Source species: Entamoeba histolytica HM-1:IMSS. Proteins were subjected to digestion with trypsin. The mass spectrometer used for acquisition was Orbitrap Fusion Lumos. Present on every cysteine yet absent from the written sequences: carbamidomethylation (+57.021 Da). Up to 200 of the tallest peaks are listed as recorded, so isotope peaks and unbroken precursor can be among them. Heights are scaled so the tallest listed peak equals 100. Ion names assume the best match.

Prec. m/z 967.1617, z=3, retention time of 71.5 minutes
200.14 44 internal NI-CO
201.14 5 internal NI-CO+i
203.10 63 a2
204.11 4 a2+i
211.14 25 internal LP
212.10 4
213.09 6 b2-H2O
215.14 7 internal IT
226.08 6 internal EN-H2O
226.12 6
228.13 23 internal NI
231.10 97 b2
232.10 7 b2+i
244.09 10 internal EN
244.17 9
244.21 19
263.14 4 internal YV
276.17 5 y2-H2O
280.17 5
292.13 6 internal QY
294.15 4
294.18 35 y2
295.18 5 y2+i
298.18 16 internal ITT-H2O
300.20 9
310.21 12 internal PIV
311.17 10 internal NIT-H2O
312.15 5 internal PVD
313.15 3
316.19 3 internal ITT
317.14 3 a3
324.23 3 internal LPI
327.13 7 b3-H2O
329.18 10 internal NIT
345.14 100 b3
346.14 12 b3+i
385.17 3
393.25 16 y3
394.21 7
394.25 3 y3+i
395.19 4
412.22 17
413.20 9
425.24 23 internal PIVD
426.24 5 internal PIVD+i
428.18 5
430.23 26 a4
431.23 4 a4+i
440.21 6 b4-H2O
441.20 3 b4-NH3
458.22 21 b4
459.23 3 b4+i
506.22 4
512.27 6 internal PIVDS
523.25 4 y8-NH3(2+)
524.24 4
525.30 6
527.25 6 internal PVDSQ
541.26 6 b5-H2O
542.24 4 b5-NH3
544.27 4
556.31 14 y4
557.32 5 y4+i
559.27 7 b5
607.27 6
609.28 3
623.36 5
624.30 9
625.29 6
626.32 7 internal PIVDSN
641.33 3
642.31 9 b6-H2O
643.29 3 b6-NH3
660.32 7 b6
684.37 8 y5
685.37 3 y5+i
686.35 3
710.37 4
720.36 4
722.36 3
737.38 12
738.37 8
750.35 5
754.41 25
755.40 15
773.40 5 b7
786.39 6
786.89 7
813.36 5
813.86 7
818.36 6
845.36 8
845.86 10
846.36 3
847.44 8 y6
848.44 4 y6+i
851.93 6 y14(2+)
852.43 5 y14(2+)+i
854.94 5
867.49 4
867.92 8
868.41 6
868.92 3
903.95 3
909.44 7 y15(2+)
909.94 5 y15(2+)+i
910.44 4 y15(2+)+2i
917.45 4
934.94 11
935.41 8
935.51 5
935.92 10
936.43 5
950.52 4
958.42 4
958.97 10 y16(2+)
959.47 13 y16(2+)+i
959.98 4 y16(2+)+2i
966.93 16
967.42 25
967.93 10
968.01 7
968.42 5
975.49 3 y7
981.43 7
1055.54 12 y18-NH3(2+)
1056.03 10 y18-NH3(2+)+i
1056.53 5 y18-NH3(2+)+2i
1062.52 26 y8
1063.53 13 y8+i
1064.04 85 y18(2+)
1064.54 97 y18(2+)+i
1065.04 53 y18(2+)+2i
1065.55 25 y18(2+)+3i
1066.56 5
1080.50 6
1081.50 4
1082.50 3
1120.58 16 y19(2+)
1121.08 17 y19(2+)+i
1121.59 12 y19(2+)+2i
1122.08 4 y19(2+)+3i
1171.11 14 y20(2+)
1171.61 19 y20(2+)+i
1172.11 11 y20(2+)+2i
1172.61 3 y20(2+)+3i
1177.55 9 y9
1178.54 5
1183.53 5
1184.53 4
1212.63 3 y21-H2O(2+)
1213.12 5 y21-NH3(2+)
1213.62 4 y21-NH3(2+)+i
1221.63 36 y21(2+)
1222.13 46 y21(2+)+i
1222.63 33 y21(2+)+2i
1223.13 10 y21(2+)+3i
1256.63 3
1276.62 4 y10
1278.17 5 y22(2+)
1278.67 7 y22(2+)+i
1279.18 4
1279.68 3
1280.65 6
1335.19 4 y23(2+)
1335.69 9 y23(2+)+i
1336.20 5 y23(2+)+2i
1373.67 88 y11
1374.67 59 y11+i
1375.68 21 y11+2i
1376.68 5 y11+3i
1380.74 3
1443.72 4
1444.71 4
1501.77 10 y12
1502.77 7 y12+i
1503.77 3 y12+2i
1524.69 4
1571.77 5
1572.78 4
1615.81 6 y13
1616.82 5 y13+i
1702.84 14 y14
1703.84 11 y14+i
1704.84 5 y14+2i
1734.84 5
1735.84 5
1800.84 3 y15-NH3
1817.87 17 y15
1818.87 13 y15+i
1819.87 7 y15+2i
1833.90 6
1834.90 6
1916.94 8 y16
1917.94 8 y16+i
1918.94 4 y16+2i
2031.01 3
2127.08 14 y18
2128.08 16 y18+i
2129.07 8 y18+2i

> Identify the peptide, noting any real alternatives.
TENITTLPIVDSNKPVDSQYQYVFK (99%)

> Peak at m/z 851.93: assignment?
You are looking at y14(2+) at m/z 851.93, which corresponds to the last 14 residues (SNKPVDSQYQYVFK), charge 2+.

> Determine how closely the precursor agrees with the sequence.
Compared with the calculated m/z (967.1623), the error amounts to -0.6 ppm.

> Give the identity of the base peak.
m/z 345.14 = b3; the first 3 residues (TEN), charge 1+.